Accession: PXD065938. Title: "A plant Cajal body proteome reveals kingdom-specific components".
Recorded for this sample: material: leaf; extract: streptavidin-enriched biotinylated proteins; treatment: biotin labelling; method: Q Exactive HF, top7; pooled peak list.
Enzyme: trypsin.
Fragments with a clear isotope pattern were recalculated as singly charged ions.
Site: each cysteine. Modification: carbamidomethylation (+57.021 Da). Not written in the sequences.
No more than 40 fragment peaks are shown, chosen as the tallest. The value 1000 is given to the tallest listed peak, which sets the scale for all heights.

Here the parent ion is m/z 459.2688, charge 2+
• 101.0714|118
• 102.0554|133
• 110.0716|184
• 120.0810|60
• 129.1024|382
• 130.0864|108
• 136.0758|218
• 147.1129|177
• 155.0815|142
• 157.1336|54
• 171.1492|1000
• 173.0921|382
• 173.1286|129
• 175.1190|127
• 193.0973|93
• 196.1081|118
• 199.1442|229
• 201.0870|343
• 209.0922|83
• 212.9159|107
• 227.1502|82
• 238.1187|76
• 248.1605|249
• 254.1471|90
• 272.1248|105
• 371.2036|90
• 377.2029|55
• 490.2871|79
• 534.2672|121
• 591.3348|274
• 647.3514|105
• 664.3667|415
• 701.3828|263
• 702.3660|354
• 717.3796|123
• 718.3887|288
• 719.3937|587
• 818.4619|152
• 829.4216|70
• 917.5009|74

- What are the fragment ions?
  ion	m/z
a2	171.1492
y6	719.3937
y1-H2O	129.1024
y6-NH3	702.3660
y5	591.3348
y6-H2O	701.3828
y2	248.1605
b2	199.1442
y1	147.1129
y7	818.4619
immonium E	102.0554
immonium Q	101.0714
y1-NH3	130.0864
y4	490.2871
y3	377.2029

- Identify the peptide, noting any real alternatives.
  VVQTLETK, 0.99

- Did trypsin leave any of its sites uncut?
  No missed sites.

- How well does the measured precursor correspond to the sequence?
  Computed m/z 459.2687, giving +0.1 ppm error.

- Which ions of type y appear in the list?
  y1, y2, y3, y4, y5, y6 and y7.

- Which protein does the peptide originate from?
  Serine-threonine kinase receptor-associated protein (LOC104212527, A0A1U7V160, Nicotiana sylvestris), residues 180 to 187 (other genes whose proteins hold it: 1).